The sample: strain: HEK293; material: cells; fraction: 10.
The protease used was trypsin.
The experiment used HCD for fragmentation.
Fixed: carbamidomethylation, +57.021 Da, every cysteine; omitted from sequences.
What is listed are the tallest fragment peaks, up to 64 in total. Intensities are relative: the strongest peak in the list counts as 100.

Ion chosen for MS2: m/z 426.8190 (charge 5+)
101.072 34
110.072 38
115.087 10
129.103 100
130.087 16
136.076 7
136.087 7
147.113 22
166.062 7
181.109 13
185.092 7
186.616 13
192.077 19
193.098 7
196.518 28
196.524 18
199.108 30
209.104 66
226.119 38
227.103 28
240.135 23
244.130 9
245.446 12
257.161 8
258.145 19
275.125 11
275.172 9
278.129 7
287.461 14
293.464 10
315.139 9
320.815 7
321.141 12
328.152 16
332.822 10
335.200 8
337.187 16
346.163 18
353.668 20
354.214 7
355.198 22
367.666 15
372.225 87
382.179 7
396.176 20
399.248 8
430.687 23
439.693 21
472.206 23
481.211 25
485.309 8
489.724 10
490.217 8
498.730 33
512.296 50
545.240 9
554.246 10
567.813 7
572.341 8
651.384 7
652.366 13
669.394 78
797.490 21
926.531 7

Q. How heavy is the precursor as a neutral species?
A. Result 2129.059 Da; calc: (m/z − 1.00728) × 5.

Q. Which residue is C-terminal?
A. Lysine (K).

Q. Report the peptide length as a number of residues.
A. Length: 20 residues.

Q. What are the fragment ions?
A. 147.11 (y1) | 275.17 (y2) | 372.23 (y3) | 186.62 (y3²⁺) | 485.31 (y4) | 572.34 (y5) | 669.39 (y6) | 335.20 (y6²⁺) | 797.49 (y7) | 399.25 (y7²⁺) | 926.53 (y8) | 512.30 (y9²⁺) | 209.10 (b2) | 346.16 (b3) | 367.67 (b7²⁺) | 245.45 (b7³⁺) | 396.18 (b8²⁺) | 439.69 (b9²⁺) | 293.46 (b9³⁺) | 490.22 (b10²⁺) | 554.25 (b11²⁺) | 129.10 (y1-H2O) | 130.09 (y1-NH3) | 257.16 (y2-H2O) | 258.15 (y2-NH3) | 354.21 (y3-H2O) | 355.20 (y3-NH3) | 651.38 (y6-H2O) | 652.37 (y6-NH3) | 567.81 (y10-NH3²⁺) | 328.15 (b3-H2O) | 430.69 (b9-H2O²⁺) | 481.21 (b10-H2O²⁺) | 545.24 (b11-H2O²⁺) | 181.11 (a2) | 185.09 (int PS) | 199.11 (int PE-CO) | 226.12 (int QP) | 227.10 (int PE) | 275.13 (int HH) | 101.07 (immonium Q) | 110.07 (immonium H)

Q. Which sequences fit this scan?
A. AHHHGGHGSTQPEKPSLPQK
Match confidence: very strong, 99%